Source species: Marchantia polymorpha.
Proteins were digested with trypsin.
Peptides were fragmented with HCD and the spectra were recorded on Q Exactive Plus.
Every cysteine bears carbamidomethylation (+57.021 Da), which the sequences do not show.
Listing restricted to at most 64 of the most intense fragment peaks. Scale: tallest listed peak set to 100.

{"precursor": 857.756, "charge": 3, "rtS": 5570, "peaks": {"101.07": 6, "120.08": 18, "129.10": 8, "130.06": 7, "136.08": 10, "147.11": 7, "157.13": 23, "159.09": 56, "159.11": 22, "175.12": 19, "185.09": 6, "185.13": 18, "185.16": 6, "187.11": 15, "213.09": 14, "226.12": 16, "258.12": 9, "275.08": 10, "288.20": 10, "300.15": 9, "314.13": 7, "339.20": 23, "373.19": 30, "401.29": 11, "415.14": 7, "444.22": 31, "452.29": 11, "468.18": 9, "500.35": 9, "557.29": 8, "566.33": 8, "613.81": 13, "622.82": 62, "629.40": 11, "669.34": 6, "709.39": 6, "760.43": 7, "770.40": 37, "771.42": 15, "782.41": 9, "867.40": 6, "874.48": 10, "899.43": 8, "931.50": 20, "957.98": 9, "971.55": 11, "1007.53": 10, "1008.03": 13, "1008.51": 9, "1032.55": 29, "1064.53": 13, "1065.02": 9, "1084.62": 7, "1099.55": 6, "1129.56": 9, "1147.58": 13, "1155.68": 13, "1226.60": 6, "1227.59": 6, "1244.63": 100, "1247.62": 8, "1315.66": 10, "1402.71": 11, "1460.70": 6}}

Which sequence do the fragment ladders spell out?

Precursor m/z 857.756, charge 3+, neutral mass 2570.246 Da.

y ladder, starting at 19.018 for water plus a proton, read from the C-terminus:
y1 175.12: +156.10 = R
y2 288.20: +113.08 = L/I
y3 401.29: +113.09 = L/I
y4 500.35: +99.06 = V
y5 629.40: +129.05 = E
y6 760.43: +131.03 = M
y7 874.48: +114.05 = N
y8 931.50: +57.02 = G
y9 1032.55: +101.05 = T
y10 1147.58: +115.03 = D
y11 1244.63: +97.05 = P
y12 1315.66: +71.03 = A
y13 1402.71: +87.05 = S
From the final y ion to the whole peptide (MH+): 1168.54 = a gap, not read here

The b-ion series, read from the N-terminus, with a start of 1.007 (one proton):
b2 187.11: +186.10 = a gap, perhaps S + V
b3 373.19: +186.08 = W
b4 444.22: +71.03 = A
b6 669.34: +225.12 = a gap, perhaps P + Q
b7 782.41: +113.07 = L/I

Between the cleavages of b 782.41 and y 1402.71, by the precursor mass: 387.14 = a gap, not read here

So far the sequence reads <186.10>WA<225.12>L<387.14>SAPDTGNMEVLLR, with masses in place of the unread parts. L stands for leucine or isoleucine, which have the same mass.

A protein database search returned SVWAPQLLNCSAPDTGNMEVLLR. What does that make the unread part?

186.10 = SV (calculated 186.100)
225.12 = PQ (calculated 225.111)
387.14 = LNC(+57.02) (calculated 387.158)
Its calculated mass is 2570.262 Da, and the precursor gives 2570.246.

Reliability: fairly high, 90%
Ion assignments:
101.07  imm Q
159.09  imm W
159.11  a2+
175.12  y1+
185.09  int(PD-CO)
187.11  b2+
213.09  int(PD)
226.12  int(PQ)
258.12  int(WA)
275.08  int(NC)
288.20  y2+
314.13  int(PDT)
339.20  int(PQL)
373.19  b3+
401.29  y3+
444.22  b4+
500.35  y4+
566.33  int(PQLLN)
613.81  y11-H2O++
622.82  y11++
629.40  y5+
669.34  b6+
760.43  y6+
782.41  b7+
874.48  y7+
931.50  y8+
1032.55  y9+
1064.53  y19++
1129.56  y10-H2O+
1147.58  y10+
1226.60  y11-H2O+
1227.59  y11-NH3+
1244.63  y11+
1315.66  y12+
1402.71  y13+